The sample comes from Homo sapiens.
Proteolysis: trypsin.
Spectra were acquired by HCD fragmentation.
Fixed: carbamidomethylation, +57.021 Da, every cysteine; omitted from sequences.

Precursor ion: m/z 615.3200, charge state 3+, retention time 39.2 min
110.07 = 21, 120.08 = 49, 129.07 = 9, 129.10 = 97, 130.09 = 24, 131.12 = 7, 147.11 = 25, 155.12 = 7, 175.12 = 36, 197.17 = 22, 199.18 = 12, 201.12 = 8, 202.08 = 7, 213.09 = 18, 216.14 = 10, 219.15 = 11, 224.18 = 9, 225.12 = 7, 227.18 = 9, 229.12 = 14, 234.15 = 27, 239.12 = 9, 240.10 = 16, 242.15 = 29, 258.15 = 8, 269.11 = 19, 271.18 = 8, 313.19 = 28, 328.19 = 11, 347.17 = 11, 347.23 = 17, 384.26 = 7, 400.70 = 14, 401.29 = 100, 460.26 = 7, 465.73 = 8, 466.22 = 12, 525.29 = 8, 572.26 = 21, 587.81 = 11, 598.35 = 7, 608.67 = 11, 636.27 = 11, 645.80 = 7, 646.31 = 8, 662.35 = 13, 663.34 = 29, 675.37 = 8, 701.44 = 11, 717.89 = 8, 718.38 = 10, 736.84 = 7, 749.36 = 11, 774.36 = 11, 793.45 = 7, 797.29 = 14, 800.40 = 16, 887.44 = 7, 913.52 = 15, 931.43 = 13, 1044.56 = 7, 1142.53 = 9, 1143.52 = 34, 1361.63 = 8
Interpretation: KILQAFPDMHNSN(deam)ISK, fairly confident, 85%; else KILQAFPDMHN(deam)SNISK, doubtful, 10%
Mods: deamidation on N13; Chemical formula: C81H130N22O25S; Error: +4.5 ppm; Share of listed intensity explained: 51%; Cleavages seen: 9 of 15
Interpreted peaks for the first candidate: y1-H2O 129.10, immonium F 120.08, y10 1143.52, y6 663.34, int. LQA 313.19, y2 234.15, y1 147.11, y1-NH3 130.09, immonium H 110.07, y10++ 572.26, y3 347.23, y7 800.40, b8 913.52, y7++ 400.70, y8 931.43, y8++ 466.22, b6 701.44, int. QAF 347.17, b13++ 749.36, y2-H2O 216.14, b2-H2O 224.18, y6-NH3 646.31, y12 1361.63, y13-NH3++ 736.84, b9 1044.56, int. LQAF 460.26, y11++ 645.80